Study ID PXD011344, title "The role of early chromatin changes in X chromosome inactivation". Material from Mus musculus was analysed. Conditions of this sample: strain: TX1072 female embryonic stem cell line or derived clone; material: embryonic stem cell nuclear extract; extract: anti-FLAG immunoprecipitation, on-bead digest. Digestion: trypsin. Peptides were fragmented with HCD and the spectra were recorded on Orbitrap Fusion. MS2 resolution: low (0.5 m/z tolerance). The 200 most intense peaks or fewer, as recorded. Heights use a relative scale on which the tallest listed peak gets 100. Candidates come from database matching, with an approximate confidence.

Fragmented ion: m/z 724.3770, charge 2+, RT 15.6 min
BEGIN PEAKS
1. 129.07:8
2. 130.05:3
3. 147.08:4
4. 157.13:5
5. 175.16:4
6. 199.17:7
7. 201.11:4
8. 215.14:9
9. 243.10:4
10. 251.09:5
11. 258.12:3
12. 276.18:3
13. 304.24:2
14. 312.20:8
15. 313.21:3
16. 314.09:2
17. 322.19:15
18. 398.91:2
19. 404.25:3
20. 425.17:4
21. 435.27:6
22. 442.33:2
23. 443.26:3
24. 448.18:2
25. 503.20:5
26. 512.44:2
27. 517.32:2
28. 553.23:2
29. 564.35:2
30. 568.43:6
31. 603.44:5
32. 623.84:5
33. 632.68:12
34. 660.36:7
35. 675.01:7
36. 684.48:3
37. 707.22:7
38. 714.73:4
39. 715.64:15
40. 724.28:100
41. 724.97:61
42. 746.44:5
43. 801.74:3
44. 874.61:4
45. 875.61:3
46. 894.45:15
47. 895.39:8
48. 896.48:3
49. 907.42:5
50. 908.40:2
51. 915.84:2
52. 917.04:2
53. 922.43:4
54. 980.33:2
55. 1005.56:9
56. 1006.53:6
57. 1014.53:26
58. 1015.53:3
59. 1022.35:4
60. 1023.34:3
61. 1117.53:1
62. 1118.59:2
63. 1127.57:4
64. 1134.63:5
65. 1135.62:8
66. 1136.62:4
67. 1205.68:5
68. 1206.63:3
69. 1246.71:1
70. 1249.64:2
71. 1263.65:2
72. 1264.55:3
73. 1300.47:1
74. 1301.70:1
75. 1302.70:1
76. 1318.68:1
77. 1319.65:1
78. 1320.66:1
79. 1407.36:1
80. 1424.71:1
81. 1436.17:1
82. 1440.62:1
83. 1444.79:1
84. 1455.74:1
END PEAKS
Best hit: ELAEMQTQLKEK
Estimated confidence: high, 99%
PTMs: none | Formula: C61H106N16O22S | Precursor mass error: +0.4 ppm | Protein match: Cingulin-like protein 1 (Cgnl1, Q6AW69) | Taxon: Mus musculus | Neutral mass: 1446.739 Da | Order not shown by the fragments: T7-Q8
Labelled peaks:
129.07  y1-H2O
147.08  y1
215.14  a2
243.10  b2
258.12  y2-H2O
276.18  y2
404.25  y3
425.17  b4-H2O
443.26  b4
503.20  y8(2+)
517.32  y4
603.44  y10(2+)
715.64  precursor-H2O(2+)
746.44  y6
874.61  y7
875.61  y7+i
1005.56  y8
1006.53  y8+i
1117.53  y9-NH3
1134.63  y9
1205.68  y10
1206.63  y10+i
1318.68  y11
1319.65  y11+i